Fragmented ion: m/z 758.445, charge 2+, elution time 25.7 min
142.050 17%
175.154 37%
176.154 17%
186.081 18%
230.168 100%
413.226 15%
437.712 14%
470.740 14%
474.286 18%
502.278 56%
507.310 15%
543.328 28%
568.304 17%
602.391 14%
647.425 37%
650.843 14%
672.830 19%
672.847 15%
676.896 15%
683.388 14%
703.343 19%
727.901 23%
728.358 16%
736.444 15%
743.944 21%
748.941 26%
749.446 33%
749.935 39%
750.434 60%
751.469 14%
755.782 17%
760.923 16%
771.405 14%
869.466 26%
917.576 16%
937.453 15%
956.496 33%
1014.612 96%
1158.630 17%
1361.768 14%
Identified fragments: y(4) 647.425, y(8) 1014.612, y(9)^2 543.328, b(3) 502.278, b(7) 869.466, b(8) 956.496, a(3) 474.286, precursor-18^2 749.446, precursor-17^2 749.935, internal-PGNVSL 568.304, whole tag 230.168, precursor-17^2 isotope 750.434
Possible identities:
1) [+229.1629]-SNAPGNVSLAK[+229.1629] (almost certain, 98%)
Theoretical neutral mass: 1514.8822 Da | Share of listed intensity explained: 53% | Cleavages seen: 4 of 10 | Order not fixed by the main ion series: S1-N2, P4-V7, L9-K11

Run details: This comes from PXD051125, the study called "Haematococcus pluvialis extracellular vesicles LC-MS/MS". EVs isolated from culture medium; proteins extracted with an exosome protein kit, reduced with DTT, alkylated with iodoacetamide, trypsin digested, C18 desalted, TMT labelled, HPLC fractionated, LC-MS/MS, MaxQuant. Proteins were subjected to digestion with trypsin.